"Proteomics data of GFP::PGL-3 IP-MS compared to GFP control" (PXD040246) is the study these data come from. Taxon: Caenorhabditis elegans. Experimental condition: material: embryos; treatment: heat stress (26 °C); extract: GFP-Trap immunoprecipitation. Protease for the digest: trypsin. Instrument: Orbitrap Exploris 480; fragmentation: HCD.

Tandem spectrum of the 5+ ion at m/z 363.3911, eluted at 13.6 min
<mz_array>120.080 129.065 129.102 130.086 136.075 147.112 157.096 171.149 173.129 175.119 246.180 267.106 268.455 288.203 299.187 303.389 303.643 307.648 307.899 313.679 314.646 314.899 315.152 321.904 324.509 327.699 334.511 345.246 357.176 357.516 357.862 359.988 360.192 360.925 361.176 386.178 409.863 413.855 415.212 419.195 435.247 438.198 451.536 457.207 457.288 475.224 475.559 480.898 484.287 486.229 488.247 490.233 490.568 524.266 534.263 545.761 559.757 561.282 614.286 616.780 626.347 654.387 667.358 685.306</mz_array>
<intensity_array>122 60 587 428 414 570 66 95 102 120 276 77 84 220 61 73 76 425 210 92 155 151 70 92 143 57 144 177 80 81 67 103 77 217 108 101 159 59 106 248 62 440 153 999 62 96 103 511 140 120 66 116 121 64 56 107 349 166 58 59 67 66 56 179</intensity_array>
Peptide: HEENHRPAFHGGVVVK
Confidence in the match: very high
Close rivals: n/a
Mods: none
Molecular formula: C80H121N27O22
Theoretical neutral mass: 1811.9179 Da
Share of listed intensity explained: 49%
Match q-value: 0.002
From protein: Aspartyl aminopeptidase (dnpp-1, Q19087)
Location: 356-371
Protein's organism: Caenorhabditis elegans
Observed mass: 1811.919 Da
Interpreted peaks: immonium F 120.080, y1-H2O+ 129.102, y1-NH3+ 130.086, y1+ 147.112, GV internal 157.096, y3++ 173.129, y2+ 246.180, b2+ 267.106, b6+++ 268.455, y3+ 345.246, prec-NH3^5 359.988, prec-NH3^5 13C 360.192, b10+++ 419.195, y12+++ 435.247, b11+++ 438.198, b12+++ 457.207, b8++ 486.229, b13+++ 490.233, b13+++ 13C 490.568, b9++ 559.757, b12++ 685.306